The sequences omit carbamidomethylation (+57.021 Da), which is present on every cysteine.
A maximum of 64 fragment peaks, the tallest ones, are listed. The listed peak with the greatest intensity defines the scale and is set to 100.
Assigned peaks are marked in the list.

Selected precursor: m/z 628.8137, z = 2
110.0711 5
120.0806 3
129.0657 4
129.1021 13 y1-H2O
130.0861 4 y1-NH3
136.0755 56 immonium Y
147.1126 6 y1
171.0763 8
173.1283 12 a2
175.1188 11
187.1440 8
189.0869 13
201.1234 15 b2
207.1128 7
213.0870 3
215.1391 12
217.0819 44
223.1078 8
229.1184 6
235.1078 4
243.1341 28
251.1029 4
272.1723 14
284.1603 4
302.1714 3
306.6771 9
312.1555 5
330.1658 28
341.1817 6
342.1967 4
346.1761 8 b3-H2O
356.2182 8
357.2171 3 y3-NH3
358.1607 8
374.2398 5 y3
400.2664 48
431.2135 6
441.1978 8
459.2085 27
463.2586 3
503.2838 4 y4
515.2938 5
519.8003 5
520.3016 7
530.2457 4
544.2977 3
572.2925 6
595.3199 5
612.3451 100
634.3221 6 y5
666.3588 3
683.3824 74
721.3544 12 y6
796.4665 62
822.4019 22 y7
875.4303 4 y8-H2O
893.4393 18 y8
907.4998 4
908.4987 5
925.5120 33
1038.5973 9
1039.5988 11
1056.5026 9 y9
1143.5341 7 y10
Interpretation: LSYATSMENIK, 99%
Mods: none
Elemental formula: C54H89N13O19S
Precursor mass error: +0.8 ppm
Order not shown by the fragments: N9-I10

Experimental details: The proteins underwent trypsin digestion. Mass spectrometer Orbitrap Exploris 480, fragmentation HCD.